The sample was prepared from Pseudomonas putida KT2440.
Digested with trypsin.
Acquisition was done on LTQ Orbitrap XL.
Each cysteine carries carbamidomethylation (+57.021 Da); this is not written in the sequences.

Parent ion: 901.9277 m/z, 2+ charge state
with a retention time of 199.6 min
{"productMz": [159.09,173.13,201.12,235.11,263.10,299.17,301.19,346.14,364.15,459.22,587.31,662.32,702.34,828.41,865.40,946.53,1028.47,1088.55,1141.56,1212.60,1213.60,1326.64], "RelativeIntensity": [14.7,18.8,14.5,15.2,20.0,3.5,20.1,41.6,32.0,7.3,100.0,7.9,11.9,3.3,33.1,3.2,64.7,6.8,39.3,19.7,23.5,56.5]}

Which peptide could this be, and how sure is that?
DFTINALYYDPVSER (90%)

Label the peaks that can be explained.
mz,ion
235.11,a2
263.10,b2
299.17,internal INA
346.14,b3-H2O
364.15,b3
459.22,b4-H2O
587.31,y5
662.32,b6
702.34,y6
865.40,y7
1028.47,y8
1141.56,y9
1212.60,y10
1213.60,y10 isotope
1326.64,y11

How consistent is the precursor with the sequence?
With a calculated m/z of 901.9334, the error comes to -6.3 ppm.

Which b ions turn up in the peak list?
b2, b3 and b6.